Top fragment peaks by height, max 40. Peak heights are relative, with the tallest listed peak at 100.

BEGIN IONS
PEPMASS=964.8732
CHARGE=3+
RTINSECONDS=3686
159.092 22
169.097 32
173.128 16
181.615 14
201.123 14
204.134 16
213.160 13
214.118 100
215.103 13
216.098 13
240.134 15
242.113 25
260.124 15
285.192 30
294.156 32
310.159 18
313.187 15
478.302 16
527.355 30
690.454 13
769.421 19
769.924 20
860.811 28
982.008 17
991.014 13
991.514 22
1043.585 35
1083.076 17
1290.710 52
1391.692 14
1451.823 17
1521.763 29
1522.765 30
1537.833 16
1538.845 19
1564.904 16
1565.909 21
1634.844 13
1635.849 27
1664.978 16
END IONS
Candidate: none found
Measured neutral mass: 2891.598 Da

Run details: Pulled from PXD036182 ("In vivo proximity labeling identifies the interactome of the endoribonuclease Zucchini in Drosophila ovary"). Organism(s): Drosophila melanogaster. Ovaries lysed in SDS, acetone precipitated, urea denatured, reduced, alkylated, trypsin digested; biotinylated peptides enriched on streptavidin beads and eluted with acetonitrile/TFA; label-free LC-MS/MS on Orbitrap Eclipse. Experimental condition: material: ovary; genotype: transgenic Zucchini-TurboID; treatment: bait: Zucchini-TurboID; extract: streptavidin-enriched biotinylated peptides. Protein cleavage by trypsin. Recorded with HCD fragmentation (instrument: Orbitrap Eclipse).